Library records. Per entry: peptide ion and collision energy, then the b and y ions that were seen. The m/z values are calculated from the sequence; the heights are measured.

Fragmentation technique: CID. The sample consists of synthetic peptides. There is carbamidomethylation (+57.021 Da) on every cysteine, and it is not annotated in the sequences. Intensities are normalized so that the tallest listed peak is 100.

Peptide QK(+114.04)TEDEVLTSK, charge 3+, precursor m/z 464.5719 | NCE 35
147.113=1 "y1+"
224.642=5 "y4++"
234.145=5 "y2+"
274.176=13 "y5++"
301.151=2 "b4++"
335.193=36 "y3+"
338.697=3 "y6++"
358.664=7 "b5++"
371.204=2 "b2+"
396.211=15 "y7++"
423.185=16 "b6++"
448.277=100 "y4+"
472.720=16 "b7++"
511.256=6 "y9++"
529.262=13 "b8++"
547.345=44 "y5+"
579.786=4 "b9++"
601.294=4 "b4+"
623.302=1 "b10++"
632.325=1 "y10++"
676.388=9 "y6+"
716.321=3 "b5+"
791.415=5 "y7+"
845.364=11 "b6+"
944.432=3 "b7+"

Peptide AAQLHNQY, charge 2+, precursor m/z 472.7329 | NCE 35
136.074=5 "Imm-Y"
143.081=7 "b2+"
182.081=50 "y1+"
271.140=20 "b3+"
310.140=6 "y2+"
318.167=4 "b6++"
382.196=73 "b7++"
384.224=21 "b4+"
401.696=90 "y6++"
424.183=15 "y3+"
437.214=15 "y7++"
521.283=17 "b5+"
561.242=26 "y4+"
635.326=16 "b6+"
674.326=44 "y5+"
763.385=100 "b7+"
802.384=28 "y6+"
873.421=1 "y7+"

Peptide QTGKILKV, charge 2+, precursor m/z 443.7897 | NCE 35
230.114=10 "b2+"
246.181=22 "y2+"
321.203=4 "b6++"
329.237=8 "y6++"
359.265=10 "y3+"
379.760=10 "y7++"
385.250=100 "b7++"
415.230=12 "b4+"
472.349=12 "y4+"
528.314=4 "b5+"
641.398=12 "b6+"
657.466=34 "y6+"
758.513=4 "y7+"
769.493=4 "b7+"

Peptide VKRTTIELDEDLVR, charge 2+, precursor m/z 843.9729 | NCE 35
274.187=1 "y2+"
384.272=4 "b3+"
387.271=53 "y3+"
485.319=3 "b4+"
502.298=21 "y4+"
528.806=3 "b9++"
586.367=3 "b5+"
631.341=93 "y5+"
650.841=11 "b11++"
652.341=2 "y11++"
699.451=7 "b6+"
707.383=5 "b12++"
730.391=21 "y12++"
746.368=6 "y6+"
756.917=5 "b13++"
794.439=4 "y13++"
828.494=22 "b7+"
859.452=22 "y7+"
941.578=7 "b8+"
988.495=11 "y8+"
1056.605=100 "b9+"
1101.579=6 "y9+"
1185.647=19 "b10+"
1202.626=12 "y10+"
1300.674=58 "b11+"
1303.674=22 "y11+"
1413.758=4 "b12+"
1512.827=14 "b13+"

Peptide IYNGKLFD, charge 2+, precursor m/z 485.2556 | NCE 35
277.155=30 "b2+"
281.113=4 "y2+"
391.198=6 "b3+"
394.197=1 "y3+"
418.737=12 "b7++"
428.714=7 "y7++"
448.219=13 "b4+"
522.292=2 "y4+"
576.314=2 "b5+"
579.314=14 "y5+"
689.398=5 "b6+"
693.357=100 "y6+"
836.466=10 "b7+"
856.420=12 "y7+"

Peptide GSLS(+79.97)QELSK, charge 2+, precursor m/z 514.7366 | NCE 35
147.113=3 "y1+"
234.145=22 "y2+"
238.639=1 "y4++"
258.145=4 "b3+"
302.669=2 "y5++"
347.229=11 "y3+"
386.168=4 "y6++"
425.143=3 "b4+"
442.710=47 "y7++"
476.271=19 "y4+"
486.226=100 "y8++"
553.202=2 "b5+"
604.330=8 "y5+"
682.244=4 "b6+"
771.328=21 "y6+"
795.328=8 "b7+"
882.360=6 "b8+"
884.412=3 "y7+"

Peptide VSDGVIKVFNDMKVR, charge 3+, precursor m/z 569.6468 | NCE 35
175.119=3 "y1+"
187.108=4 "b2+"
267.165=6 "y4++"
274.187=2 "y2+"
302.135=1 "b3+"
359.156=4 "b4+"
399.740=8 "b8++"
402.282=5 "y3+"
455.234=5 "y7++"
458.225=3 "b5+"
504.768=3 "y8++"
533.323=5 "y4+"
587.809=1 "b11++"
625.358=36 "y10++"
648.350=3 "y5+"
674.892=7 "y11++"
699.404=2 "b7+"
703.403=35 "y12++"
717.376=2 "b13++"
760.916=100 "y13++"
762.393=35 "y6+"
766.911=12 "b14++"
798.472=8 "b8+"
804.432=80 "y14++"
909.461=21 "y7+"
1008.530=3 "y8+"
1174.610=3 "b11+"